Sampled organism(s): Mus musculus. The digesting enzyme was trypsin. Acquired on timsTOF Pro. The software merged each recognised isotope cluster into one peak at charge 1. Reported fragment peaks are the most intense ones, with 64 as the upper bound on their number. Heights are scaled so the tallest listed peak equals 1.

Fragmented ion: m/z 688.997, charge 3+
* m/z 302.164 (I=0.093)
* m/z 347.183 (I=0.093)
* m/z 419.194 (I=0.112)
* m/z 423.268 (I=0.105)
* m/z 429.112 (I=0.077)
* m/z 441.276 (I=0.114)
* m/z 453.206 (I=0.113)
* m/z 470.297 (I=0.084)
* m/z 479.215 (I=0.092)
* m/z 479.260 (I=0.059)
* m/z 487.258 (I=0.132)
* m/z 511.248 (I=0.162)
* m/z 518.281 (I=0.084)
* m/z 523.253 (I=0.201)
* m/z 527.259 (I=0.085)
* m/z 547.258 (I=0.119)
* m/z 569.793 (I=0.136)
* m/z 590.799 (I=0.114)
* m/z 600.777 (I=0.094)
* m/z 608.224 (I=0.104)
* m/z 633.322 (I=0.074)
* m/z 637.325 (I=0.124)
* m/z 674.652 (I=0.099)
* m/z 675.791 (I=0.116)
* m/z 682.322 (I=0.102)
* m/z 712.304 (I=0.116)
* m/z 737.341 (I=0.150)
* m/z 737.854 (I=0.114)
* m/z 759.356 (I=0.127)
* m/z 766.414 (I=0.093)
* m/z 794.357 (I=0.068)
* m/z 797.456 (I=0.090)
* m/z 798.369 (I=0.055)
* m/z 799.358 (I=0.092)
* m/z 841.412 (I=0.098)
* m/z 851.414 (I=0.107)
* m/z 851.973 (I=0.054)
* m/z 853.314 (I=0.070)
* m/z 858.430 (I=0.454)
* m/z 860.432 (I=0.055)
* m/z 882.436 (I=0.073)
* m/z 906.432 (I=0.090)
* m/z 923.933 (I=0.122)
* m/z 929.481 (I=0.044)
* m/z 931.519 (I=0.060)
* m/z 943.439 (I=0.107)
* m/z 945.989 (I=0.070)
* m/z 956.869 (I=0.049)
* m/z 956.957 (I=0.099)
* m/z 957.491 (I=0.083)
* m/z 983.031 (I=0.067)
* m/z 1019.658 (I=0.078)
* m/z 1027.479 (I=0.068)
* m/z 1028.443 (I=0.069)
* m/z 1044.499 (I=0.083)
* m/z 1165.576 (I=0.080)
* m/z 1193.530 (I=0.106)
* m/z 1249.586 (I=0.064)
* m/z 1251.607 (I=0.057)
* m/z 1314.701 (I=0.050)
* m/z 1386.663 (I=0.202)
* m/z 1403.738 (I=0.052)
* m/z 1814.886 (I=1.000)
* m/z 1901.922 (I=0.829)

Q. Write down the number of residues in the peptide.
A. 17 amino acid residues.

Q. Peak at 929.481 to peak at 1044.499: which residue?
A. A residue mass of 115.027, that of aspartate (D), matches the observed gap of 115.018.

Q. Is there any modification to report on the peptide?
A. No, none to report.

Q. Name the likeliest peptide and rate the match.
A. YSLDISHIDYPENEEIK
Confidence in the match: 0.99
Other candidates: n/a

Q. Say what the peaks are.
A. 479.215: b4 | 511.248: y8++ | 518.281: y4 | 737.341: y12++ | 798.369: b7-H2O | 851.414: y14++ | 858.430: y7 | 929.481: b8 | 1044.499: b9 | 1249.586: y10 | 1386.663: y11 | 1814.886: y15 | 1901.922: y16

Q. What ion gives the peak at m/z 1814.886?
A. At m/z 1814.886: y15, corresponding to the last 15 residues (LDISHIDYPENEEIK), charge 1+.

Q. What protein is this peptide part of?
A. WD repeat-containing protein 11 (Wdr11, Q8K1X1), residues 867 to 883.

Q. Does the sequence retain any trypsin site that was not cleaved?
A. There are none.

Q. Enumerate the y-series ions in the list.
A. y4, y7, y8, y10, y11, y12, y14, y15 and y16.